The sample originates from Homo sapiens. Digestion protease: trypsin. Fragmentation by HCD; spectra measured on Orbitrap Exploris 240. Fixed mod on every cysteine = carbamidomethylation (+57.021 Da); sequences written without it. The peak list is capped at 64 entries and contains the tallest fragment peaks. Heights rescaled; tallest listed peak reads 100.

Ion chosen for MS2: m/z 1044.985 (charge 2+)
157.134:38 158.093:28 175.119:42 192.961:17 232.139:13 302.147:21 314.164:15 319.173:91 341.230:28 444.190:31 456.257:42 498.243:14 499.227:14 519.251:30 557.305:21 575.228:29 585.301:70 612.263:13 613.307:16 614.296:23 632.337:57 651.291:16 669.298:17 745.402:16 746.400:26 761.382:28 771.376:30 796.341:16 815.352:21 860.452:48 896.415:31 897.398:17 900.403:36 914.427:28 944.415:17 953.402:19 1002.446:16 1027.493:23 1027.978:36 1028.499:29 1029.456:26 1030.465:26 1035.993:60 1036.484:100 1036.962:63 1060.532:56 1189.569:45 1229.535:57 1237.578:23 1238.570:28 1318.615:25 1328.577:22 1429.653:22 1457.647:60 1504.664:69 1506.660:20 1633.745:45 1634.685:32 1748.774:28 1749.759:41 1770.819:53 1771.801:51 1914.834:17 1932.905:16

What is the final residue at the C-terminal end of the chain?
Arginine, R.

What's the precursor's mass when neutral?
2087.955 Da, obtained as 2 × (m/z − 1.00728).

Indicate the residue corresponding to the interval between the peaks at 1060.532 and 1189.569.
Spacing 129.037 -> glutamate (E), residue mass 129.043.

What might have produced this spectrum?
#1 ALRDEGEEEAEVELAESGR [0.99]

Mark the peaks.
1036.484 [p-NH3(2+)] | 319.173 [y3] | 585.301 [b5] | 1504.664 [y14] | 1035.993 [p-H2O(2+)] | 1457.647 [b13] | 1229.535 [b11] | 632.337 [y6] | 1060.532 [y10] | 1770.819 [b16] | 860.452 [y8] | 1633.745 [y15] | 1189.569 [y11] | 175.119 [y1] | 456.257 [b4] | 157.134 [a2] | 900.403 [b8] | 771.376 [b7] | 519.251 [y5] | 761.382 [y7] | 158.093 [y1-NH3] | 1748.774 [y16] | 341.230 [b3] | 1030.465 [b9+i] | 1029.456 [b9] | 1318.615 [y12] | 1328.577 [b12] | 1429.653 [y13-H2O] | 557.305 [a5] | 302.147 [y3-NH3] | 1914.834 [b18] | 944.415 [y17-NH3(2+)] | 651.291 [y12-NH3(2+)] | 232.139 [y2]

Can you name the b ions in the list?
b3, b4, b5, b7, b8, b9, b11, b12, b13, b16 and b18.